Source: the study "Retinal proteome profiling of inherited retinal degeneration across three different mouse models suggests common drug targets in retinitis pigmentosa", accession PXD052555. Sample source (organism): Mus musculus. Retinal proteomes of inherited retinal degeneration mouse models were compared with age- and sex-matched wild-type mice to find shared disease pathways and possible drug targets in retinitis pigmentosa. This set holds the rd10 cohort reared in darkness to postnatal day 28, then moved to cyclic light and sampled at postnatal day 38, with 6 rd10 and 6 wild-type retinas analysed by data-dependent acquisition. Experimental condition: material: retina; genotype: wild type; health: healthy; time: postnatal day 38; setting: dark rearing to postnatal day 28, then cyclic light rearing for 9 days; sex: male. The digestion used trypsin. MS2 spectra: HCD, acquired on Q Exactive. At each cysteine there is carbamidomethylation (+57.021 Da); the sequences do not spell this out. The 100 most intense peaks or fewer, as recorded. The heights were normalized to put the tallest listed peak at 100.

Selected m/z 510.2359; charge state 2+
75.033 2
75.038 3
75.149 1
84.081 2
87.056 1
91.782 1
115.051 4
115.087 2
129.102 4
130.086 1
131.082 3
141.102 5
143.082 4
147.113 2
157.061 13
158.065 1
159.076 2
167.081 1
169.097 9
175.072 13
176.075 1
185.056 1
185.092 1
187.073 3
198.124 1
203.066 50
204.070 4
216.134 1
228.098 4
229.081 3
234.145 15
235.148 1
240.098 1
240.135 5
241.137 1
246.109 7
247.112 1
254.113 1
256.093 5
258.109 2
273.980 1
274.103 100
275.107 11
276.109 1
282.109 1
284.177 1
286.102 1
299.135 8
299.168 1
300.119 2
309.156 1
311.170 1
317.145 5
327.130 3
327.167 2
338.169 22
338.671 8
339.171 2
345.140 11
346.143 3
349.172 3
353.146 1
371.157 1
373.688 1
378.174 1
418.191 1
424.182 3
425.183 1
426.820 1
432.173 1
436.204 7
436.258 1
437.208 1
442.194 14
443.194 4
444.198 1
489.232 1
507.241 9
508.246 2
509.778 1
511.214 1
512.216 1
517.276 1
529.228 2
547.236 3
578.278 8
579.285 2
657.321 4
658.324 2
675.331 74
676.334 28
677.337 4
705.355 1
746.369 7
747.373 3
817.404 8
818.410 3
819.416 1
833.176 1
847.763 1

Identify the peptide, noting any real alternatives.
1) SDAAPAASDSK - confident, 99%

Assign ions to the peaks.
- immonium K-NH3, 84.081
- int AA-CO, 115.087
- y1-H2O+, 129.102
- y1-NH3+, 130.086
- int AS-CO, 131.082
- int AP-CO, 141.102
- int AA, 143.082
- y1+, 147.113
- int AS, 159.076
- int AP, 169.097
- a2+, 175.072
- a2+ M+1, 176.075
- b2-H2O+, 185.056
- int DA, 187.073
- b2+, 203.066
- b2+ M+1, 204.070
- y2-H2O+, 216.134
- y2+, 234.145
- y2+ M+1, 235.148
- int AAP, 240.135
- int AAP M+1, 241.137
- a3+, 246.109
- a3+ M+1, 247.112
- b3-H2O+, 256.093
- int DAA, 258.109
- b3+, 274.103
- b3+ M+1, 275.107
- b3+ M+2, 276.109
- int AAPA, 311.170
- a4+, 317.145
- b4-H2O+, 327.130
- int PAAS, 327.167
- y7++, 338.169
- y7++ M+1, 338.671
- y7++ M+2, 339.171
- b4+, 345.140
- b4+ M+1, 346.143
- y3+, 349.172
- y8++, 373.688
- y4-H2O+, 418.191
- b5-H2O+, 424.182
- b5-H2O+ M+1, 425.183
- y4+, 436.204
- y4+ M+1, 437.208
- b5+, 442.194
- b5+ M+1, 443.194
- b5+ M+2, 444.198
- y5-H2O+, 489.232
- y5+, 507.241
- y5+ M+1, 508.246
- int PAASDS, 529.228
- y6+, 578.278
- y6+ M+1, 579.285
- y7-H2O+, 657.321
- y7-H2O+ M+1, 658.324
- y7+, 675.331
- y7+ M+1, 676.334
- y7+ M+2, 677.337
- y8+, 746.369
- y8+ M+1, 747.373
- y9+, 817.404
- y9+ M+1, 818.410
- y9+ M+2, 819.416

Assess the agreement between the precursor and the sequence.
Calc. m/z 510.2356, error +0.5 ppm.

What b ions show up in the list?
b2, b3, b4 and b5.

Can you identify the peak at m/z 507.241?
Ion: y5+. m/z: 507.241. Corresponds to the last 5 residues (ASDSK), charge 1+.

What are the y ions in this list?
y1, y2, y3, y4, y5, y6, y7, y8 and y9.